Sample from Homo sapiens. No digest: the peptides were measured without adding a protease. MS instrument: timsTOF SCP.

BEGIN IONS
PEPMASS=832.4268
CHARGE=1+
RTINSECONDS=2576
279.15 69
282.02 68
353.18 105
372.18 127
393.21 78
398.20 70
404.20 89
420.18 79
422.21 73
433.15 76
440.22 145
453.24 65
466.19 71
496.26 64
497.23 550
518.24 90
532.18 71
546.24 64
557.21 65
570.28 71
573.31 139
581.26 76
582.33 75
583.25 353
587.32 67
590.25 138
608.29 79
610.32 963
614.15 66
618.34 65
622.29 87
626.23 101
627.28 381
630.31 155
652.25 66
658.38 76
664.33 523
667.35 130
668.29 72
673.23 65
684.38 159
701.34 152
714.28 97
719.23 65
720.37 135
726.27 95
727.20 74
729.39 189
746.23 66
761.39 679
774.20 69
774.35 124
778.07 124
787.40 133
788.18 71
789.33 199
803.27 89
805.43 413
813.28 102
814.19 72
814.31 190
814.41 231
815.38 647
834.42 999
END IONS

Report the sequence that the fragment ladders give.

The neutral mass of the precursor (m/z 832.4268, 1+) is 831.420 Da.

Take water plus a proton (19.018) as the start and read the y series from the C-terminus:
y(n) 393.21: +374.19 = a gap that this step does not resolve
y(n) 664.33: +271.12 = possibly D + R
y(n) 761.39: +97.06 = P
Difference between MH+ and the last y ion: 71.04 = A

Starting from a proton (1.007), the b series reads from the N-terminus:
b(n) 353.18: +352.17 = a gap that this step does not resolve
b(n) 440.22: +87.04 = S
b(n) 497.23: +57.01 = G
b(n) 610.32: +113.09 = L/I
b(n) 667.35: +57.03 = G
Mass difference, last b ion to MH+ minus H2O: 147.07 = F

The complement of y 664.33 lies 184.08 from b 353.18: possibly P + S

So far the sequence reads AP(184.08 Da)SGLGF, with masses in place of the unread parts. Each L may be isoleucine.

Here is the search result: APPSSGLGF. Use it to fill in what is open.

PS weighs 184.085, for the gap of 184.08.
Whole peptide: calculated 831.413 Da, measured 831.420.

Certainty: very high, 99%
Fragment annotation:
- y4, 393.21
- y7, 664.33
- y8, 761.39
- b4, 353.18
- b5, 440.22
- b6, 497.23
- b7, 610.32
- b8, 667.35
- b5-H2O, 422.21
- a7, 582.33
- parent-H2O, 814.41
- parent-NH3, 815.38